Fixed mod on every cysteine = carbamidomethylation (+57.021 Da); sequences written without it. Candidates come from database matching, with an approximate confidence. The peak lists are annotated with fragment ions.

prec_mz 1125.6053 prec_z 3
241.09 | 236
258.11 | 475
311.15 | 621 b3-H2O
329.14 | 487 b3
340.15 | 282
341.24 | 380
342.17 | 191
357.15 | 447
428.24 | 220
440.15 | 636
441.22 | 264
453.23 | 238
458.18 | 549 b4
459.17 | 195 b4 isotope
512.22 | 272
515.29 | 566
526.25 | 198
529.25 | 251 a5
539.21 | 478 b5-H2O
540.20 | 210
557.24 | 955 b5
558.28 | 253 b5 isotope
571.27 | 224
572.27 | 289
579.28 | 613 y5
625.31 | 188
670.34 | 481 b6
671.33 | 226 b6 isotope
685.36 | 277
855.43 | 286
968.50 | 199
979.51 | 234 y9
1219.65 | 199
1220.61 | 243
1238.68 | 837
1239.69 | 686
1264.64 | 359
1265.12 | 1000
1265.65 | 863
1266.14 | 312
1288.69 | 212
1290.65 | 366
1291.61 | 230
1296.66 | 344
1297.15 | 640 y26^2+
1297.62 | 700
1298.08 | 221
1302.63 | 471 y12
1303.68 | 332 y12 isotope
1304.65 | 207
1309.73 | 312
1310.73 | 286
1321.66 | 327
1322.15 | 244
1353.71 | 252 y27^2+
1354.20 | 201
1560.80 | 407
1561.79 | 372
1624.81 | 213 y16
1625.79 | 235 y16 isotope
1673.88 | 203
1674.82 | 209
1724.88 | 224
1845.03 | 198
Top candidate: EAQEVILPSTTGQLGILGGHAPLLTALDTGVM[Oxidation]R (0.90)
PTMs: oxidation on M32 | Molecular formula: C147H248N40O48S | Error: +0.7 ppm | Bond coverage: 9 of 32 | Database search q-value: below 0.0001 | Taxon: Trichodesmium erythraeum | Stretches of unproven order: E1-Q3, P8-L17, G18-A21, P22-L24, T25-D28, T29-R33

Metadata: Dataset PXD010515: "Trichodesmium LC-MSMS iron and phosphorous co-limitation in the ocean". Origin (species): Trichodesmium erythraeum IMS101. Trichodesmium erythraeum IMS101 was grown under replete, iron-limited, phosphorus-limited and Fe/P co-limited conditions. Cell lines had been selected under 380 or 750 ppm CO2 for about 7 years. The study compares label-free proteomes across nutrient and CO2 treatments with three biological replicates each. Experimental condition: strain: IMS101. Proteolysis: trypsin. The mass spectrometer was Orbitrap Fusion. Fragments were measured at unit resolution, so match them within 0.5 m/z.